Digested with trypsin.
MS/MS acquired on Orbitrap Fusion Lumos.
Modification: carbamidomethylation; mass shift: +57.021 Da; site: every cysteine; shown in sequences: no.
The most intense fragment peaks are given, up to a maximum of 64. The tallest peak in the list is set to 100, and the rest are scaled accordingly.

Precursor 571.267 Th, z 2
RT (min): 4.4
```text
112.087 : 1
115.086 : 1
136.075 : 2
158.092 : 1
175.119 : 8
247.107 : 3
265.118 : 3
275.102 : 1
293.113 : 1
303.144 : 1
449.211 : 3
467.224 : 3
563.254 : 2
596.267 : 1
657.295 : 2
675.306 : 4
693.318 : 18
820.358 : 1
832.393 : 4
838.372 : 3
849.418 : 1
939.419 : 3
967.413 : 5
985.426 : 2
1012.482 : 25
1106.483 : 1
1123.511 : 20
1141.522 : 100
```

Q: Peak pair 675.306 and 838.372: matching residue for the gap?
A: The gap equals 163.066 and corresponds to tyrosine (Y), which has a residue mass of 163.063.

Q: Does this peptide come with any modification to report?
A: The answer is no.

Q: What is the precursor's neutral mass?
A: That works out to 1140.519 Da: (m/z − 1.00728) × 2.

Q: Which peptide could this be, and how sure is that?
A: EYRPEYER
Confidence in the match: very strong, 99%

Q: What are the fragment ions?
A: 175.119: y1+; 467.224: y3+; 596.267: y4+; 693.318: y5+; 849.418: y6+; 1012.482: y7+; 293.113: b2+; 449.211: b3+; 675.306: b5+; 838.372: b6+; 967.413: b7+; 158.092: y1-NH3+; 832.393: y6-NH3+; 275.102: b2-H2O+; 657.295: b5-H2O+; 820.358: b6-H2O+; 265.118: a2+; 939.419: a7+; 1141.522: precursor+; 112.087: imm R-NH3; 136.075: imm Y

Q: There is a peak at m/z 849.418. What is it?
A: Peak at m/z 849.418, assigned y6+: the last 6 residues (RPEYER), charge 1+.

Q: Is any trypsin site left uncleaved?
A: None present.